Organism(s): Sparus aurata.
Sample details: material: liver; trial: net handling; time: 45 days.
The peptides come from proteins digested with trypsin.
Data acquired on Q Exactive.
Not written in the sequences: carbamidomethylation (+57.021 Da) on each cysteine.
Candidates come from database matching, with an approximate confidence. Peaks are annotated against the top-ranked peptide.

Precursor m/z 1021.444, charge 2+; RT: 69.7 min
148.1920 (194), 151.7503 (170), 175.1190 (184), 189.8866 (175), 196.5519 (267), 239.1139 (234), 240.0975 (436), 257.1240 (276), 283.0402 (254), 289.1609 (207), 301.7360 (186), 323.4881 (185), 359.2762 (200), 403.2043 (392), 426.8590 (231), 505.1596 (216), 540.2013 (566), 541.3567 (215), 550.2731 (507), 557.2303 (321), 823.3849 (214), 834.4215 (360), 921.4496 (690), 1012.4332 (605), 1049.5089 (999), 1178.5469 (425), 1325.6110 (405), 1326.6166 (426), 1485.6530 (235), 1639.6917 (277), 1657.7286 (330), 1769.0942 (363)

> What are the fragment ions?
175.12 -> y1 +R, 289.16 -> y2 +N, 403.20 -> y3 +N, 550.27 -> y4 +F, 834.42 -> y7 +GNL, 921.45 -> y8 +S, 1049.51 -> y9 +Q, 1178.55 -> y10 +E, 1325.61 -> y11 +F, 1485.65 -> y12 +C, 257.12 -> b2 +QQ, 557.23 -> b5 +ENG, 1639.69 -> b14, 239.11 -> b2-H2O, 240.10 -> b2-NH3, 540.20 -> b5-NH3, 1012.43 -> prec-H2O^2, 1326.62 -> y11+i

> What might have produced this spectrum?
QQENGCFEQSGNLFNNR
Posterior probability: 99%
Runners-up: nothing close

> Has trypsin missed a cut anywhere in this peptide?
Missed cleavages: none.

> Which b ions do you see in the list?
b2, b5 and b14.